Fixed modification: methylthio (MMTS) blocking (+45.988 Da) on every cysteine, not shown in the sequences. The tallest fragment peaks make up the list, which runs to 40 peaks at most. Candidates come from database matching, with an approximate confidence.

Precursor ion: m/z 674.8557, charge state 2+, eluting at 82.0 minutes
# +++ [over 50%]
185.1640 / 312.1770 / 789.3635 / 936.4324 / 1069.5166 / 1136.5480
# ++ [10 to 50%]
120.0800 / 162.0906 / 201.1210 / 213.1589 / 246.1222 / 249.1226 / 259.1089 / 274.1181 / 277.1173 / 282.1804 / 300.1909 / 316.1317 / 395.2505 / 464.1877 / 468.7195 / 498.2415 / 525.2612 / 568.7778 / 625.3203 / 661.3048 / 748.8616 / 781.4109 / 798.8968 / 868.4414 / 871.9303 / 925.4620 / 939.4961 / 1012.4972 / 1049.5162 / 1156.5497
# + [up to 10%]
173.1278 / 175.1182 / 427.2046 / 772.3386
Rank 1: VLSLFQYADHR
Estimated confidence: 99%
PTMs: none | Precursor error: +2.5 ppm | Intensity explained: 63% | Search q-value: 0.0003 | Precursor neutral mass: 1347.697 Da | Residues whose order the peaks leave open: none
Peak assignments: 175.1182 (y(1)+ +R) | 312.1770 (y(2)+ +H) | 427.2046 (y(3)+ +D) | 498.2415 (y(4)+ +A) | 661.3048 (y(5)+ +Y) | 789.3635 (y(6)+ +Q) | 936.4324 (y(7)+ +F) | 468.7195 (y(7)++) | 1049.5162 (y(8)+ +L) | 525.2612 (y(8)++) | 1136.5480 (y(9)+ +S) | 568.7778 (y(9)++) | 625.3203 (y(10)++ +L) | 213.1589 (b(2)+ +VL) | 300.1909 (b(3)+ +S) | 772.3386 (y(6)-NH3+) | 282.1804 (b(3)-H2O+) | 185.1640 (a(2)+) | 120.0800 (F immonium)

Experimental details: Enzyme used for proteolysis: trypsin. Mass spectrometer: LTQ Orbitrap Elite.